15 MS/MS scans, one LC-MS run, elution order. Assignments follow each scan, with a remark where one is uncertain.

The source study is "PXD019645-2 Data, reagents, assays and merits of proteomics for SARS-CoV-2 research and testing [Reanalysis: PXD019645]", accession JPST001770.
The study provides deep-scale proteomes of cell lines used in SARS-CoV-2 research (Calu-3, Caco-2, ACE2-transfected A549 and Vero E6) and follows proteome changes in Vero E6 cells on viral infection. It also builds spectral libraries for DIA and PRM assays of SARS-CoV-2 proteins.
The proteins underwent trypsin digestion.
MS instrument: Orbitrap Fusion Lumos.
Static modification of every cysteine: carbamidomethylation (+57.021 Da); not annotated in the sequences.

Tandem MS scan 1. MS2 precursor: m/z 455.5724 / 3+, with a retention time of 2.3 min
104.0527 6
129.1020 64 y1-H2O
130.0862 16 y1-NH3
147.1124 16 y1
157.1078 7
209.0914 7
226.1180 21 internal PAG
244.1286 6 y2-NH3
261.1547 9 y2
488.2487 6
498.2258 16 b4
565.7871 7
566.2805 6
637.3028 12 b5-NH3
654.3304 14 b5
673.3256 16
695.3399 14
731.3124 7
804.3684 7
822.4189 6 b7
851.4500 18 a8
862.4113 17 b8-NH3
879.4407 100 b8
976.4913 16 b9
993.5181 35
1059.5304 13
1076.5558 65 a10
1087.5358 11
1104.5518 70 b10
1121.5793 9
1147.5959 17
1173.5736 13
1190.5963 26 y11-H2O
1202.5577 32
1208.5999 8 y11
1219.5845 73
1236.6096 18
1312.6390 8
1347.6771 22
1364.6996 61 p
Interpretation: RPEDRPAGPQNK, 99%
Mods: none
Elemental formula: C56H93N21O19
Share of listed intensity explained: 63%
Order not shown by the fragments: P2-D4, P6-A7

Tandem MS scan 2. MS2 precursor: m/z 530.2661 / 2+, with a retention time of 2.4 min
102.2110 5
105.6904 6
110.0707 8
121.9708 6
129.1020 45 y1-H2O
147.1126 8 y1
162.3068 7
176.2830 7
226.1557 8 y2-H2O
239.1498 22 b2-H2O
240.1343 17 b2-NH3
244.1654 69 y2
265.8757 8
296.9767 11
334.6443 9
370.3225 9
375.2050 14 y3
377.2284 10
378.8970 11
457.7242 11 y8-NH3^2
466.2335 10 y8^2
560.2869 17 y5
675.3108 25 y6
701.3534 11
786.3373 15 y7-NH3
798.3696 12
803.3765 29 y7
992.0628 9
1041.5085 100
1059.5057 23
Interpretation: QKQDANMPK, 99%
Mods: none
Elemental formula: C43H74N14O15S
Share of listed intensity explained: 54%
Order not shown by the fragments: A5-N6

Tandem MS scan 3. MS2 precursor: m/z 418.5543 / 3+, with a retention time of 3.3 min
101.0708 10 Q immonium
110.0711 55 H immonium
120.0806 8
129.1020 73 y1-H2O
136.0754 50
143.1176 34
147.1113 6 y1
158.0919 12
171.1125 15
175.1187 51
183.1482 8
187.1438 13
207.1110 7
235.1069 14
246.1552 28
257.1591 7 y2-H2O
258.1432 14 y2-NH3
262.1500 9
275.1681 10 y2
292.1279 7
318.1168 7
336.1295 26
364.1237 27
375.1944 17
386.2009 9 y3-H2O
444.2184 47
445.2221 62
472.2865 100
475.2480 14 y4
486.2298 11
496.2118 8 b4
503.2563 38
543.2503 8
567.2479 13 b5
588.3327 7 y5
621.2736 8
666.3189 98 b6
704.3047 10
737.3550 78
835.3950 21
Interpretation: TEHQAVLAEQK, 99%
Mods: none
Elemental formula: C53H88N16O19
Share of listed intensity explained: 31%
Order not shown by the fragments: T1-Q4, A8-E9

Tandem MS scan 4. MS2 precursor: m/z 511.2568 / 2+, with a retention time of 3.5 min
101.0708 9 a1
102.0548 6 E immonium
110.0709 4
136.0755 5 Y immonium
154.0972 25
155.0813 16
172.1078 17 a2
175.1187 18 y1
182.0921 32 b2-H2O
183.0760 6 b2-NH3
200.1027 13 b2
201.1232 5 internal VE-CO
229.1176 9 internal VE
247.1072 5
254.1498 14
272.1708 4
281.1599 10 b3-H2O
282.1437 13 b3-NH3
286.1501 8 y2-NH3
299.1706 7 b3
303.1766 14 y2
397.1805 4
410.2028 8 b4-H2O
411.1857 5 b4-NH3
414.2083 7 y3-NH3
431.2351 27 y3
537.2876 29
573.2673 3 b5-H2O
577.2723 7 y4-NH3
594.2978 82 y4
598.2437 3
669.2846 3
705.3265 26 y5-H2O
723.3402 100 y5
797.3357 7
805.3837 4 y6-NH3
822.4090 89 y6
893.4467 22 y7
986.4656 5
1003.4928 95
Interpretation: QAVEYQQR, 99%
Mods: none
Elemental formula: C43H68N14O15
Share of listed intensity explained: 72%
Order not shown by the fragments: none

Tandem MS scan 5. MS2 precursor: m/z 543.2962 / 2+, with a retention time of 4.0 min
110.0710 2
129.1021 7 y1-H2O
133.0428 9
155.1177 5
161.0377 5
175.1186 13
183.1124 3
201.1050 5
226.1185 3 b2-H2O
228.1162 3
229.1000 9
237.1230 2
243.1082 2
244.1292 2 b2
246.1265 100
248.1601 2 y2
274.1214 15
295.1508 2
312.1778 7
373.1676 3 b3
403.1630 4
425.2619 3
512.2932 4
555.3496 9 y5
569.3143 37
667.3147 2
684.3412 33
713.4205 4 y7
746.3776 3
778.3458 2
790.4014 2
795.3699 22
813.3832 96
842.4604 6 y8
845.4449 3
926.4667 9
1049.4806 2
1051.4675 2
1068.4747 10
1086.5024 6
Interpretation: DKEGTPPLTK, 90%
Mods: none
Elemental formula: C47H80N12O17
Share of listed intensity explained: 8%
Order not shown by the fragments: D1-K2, G4-T5, P6-L8, T9-K10

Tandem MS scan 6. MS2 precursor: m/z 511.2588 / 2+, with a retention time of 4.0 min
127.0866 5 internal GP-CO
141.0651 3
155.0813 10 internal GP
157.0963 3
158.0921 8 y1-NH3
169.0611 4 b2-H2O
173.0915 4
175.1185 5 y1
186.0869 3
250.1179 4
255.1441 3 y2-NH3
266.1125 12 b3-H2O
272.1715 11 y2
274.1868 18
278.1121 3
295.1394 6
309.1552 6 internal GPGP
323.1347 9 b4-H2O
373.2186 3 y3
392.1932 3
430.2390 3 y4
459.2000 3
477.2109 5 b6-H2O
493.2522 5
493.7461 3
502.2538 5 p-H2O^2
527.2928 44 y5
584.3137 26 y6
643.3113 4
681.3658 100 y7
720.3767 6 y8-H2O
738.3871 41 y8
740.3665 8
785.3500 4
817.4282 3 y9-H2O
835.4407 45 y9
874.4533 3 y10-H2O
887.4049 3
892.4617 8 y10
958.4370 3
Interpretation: EGPGPGPGTPR, 99%
Mods: none
Elemental formula: C43H68N14O15
Share of listed intensity explained: 82%
Order not shown by the fragments: none

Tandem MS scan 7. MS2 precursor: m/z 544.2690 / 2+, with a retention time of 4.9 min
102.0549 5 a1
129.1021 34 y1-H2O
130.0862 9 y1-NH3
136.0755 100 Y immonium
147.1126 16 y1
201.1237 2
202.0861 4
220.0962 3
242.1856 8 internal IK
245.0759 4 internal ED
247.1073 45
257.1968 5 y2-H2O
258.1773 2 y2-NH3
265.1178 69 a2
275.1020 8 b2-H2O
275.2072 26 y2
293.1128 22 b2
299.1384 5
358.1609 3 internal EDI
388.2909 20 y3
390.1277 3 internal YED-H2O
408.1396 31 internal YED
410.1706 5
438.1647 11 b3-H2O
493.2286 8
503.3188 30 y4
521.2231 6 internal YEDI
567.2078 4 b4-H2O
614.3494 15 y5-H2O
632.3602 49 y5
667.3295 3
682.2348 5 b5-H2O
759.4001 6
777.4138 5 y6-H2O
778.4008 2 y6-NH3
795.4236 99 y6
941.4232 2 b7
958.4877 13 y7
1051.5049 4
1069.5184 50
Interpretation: EYYEDIKK, 99%
Mods: none
Elemental formula: C50H74N10O17
Share of listed intensity explained: 82%
Order not shown by the fragments: none

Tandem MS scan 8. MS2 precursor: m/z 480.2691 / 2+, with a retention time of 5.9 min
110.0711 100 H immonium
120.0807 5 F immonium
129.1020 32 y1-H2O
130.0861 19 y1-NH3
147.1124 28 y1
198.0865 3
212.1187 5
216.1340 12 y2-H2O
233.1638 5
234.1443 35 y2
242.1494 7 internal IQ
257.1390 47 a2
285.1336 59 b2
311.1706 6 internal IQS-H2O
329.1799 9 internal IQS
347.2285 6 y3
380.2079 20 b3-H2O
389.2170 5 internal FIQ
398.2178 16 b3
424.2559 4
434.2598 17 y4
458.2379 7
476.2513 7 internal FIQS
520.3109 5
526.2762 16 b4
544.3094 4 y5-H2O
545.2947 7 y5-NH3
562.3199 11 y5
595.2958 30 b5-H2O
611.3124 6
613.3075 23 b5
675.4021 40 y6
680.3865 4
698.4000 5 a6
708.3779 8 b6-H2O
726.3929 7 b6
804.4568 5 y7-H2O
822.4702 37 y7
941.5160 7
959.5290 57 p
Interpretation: HFIQSLSK, 99%
Mods: none
Elemental formula: C44H70N12O12
Share of listed intensity explained: 94%
Order not shown by the fragments: none

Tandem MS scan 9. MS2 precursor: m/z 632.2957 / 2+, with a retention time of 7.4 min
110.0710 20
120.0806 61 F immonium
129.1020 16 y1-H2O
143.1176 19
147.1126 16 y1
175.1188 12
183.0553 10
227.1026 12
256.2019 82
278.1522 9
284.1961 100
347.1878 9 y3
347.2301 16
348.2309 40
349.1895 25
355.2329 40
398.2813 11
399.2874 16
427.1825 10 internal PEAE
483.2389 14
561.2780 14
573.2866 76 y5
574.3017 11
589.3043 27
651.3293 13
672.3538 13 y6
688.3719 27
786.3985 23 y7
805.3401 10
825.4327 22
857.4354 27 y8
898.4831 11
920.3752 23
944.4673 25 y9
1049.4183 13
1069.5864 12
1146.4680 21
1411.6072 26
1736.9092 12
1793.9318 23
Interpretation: GDFSANVPEAEK, 99%
Mods: none
Elemental formula: C54H82N14O21
Share of listed intensity explained: 29%
Order not shown by the fragments: G1-F3, P8-E9, A10-E11

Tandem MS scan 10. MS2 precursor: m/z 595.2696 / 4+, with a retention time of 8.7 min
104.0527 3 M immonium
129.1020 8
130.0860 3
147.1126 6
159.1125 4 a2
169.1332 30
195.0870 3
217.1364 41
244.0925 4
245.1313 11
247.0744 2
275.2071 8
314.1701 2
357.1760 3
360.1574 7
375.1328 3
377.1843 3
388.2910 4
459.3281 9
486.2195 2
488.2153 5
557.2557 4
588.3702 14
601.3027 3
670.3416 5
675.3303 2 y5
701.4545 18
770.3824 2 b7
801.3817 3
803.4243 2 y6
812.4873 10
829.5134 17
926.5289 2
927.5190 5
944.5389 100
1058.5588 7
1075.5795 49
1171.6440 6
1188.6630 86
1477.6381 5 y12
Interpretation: SVGHIFEMDDNDSQKEEEIR, 60%; else other, 40%

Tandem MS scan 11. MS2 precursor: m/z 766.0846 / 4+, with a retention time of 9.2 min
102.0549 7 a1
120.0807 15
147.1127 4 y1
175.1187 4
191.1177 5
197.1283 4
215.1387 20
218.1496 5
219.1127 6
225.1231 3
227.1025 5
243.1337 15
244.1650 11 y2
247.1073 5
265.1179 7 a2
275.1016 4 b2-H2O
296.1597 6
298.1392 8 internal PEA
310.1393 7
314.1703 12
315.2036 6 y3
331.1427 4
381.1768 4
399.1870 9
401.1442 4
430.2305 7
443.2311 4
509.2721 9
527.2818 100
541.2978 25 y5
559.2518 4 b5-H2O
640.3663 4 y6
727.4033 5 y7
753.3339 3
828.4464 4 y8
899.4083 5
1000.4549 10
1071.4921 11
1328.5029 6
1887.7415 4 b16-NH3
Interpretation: EYGNISYDLHHEDSEDAEETSVPEAPK, 90%
Mods: none
Elemental formula: C130H189N33O53
Share of listed intensity explained: 24%
Order not shown by the fragments: E1-E19, P23-E24
Likely co-fragmented peptide: ELAFATEQDPPDAK (2+, m/z 766.37): y2 (218.1496), b2 (243.1337), b3 (314.1703), y4 (430.2305), y5 (527.2818), y8 (899.4083), y9 (1000.4549), y10 (1071.4921)

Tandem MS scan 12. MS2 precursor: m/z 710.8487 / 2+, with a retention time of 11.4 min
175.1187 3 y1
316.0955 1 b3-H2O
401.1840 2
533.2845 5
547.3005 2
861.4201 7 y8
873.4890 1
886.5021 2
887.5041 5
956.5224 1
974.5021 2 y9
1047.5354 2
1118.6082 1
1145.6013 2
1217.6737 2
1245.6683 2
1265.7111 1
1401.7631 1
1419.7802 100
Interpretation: EM[+15.9949]GIIPSWGGTTR, 90%
Mods: oxidation on M2
Elemental formula: C61H97N17O20S
Share of listed intensity explained: 9%
Order not shown by the fragments: E1-I4, P6-T12

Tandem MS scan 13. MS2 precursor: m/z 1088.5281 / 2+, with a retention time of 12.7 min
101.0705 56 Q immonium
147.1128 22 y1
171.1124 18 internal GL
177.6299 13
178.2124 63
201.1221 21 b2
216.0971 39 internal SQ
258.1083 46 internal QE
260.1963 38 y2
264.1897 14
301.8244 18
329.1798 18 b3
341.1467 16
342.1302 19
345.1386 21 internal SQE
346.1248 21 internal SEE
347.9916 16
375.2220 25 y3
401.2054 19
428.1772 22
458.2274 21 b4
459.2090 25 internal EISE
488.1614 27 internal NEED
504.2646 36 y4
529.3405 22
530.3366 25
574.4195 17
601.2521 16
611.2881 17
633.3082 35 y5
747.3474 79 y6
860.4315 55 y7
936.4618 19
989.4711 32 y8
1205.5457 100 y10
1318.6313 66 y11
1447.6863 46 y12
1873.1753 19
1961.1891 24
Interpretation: LSQETGLEISEEINEEDLK, 99%
Mods: none
Elemental formula: C91H150N22O39
Share of listed intensity explained: 70%
Order not shown by the fragments: L1-S2, T5-L7, S10-E11

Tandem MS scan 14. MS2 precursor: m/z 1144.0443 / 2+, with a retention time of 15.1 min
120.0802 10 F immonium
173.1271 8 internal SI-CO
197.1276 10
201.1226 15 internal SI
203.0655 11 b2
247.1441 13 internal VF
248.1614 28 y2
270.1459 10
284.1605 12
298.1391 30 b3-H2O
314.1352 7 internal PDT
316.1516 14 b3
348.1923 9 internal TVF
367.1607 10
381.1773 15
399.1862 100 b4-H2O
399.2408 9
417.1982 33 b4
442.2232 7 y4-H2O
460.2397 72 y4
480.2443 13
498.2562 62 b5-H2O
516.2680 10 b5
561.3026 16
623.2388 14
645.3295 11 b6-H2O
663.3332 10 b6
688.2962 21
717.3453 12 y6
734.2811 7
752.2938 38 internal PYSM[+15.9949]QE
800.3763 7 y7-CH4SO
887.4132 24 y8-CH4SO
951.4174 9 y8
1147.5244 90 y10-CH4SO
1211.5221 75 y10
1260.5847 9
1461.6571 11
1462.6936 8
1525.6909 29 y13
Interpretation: DSITVFVSNLPYSM[+15.9949]QEPDTK, 99%
Mods: oxidation on M14
Elemental formula: C100H155N23O36S
Share of listed intensity explained: 82%
Order not shown by the fragments: D1-S2, S8-L10, P11-Y12, S13-M14, Q15-E16, P17-D18, T19-K20

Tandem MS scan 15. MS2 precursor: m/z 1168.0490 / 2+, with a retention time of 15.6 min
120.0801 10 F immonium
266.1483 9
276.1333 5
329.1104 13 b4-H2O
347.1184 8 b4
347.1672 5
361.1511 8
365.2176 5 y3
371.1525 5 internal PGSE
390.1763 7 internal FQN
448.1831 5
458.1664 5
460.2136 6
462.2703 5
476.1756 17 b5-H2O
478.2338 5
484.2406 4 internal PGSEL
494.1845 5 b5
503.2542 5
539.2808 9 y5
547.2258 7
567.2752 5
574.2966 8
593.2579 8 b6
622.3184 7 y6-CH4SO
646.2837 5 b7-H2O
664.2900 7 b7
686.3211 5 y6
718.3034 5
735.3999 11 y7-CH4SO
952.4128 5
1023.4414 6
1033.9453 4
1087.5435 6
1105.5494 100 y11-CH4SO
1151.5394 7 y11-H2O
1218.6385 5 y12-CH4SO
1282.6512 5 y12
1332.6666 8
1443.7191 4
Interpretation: DSGSFVAFQNIPGSELM[+15.9949]SSFAK, 90%
Mods: oxidation on M17
Elemental formula: C103H155N25O35S
Share of listed intensity explained: 68%
Order not shown by the fragments: D1-S4, F8-N10, I11-L16, F20-K22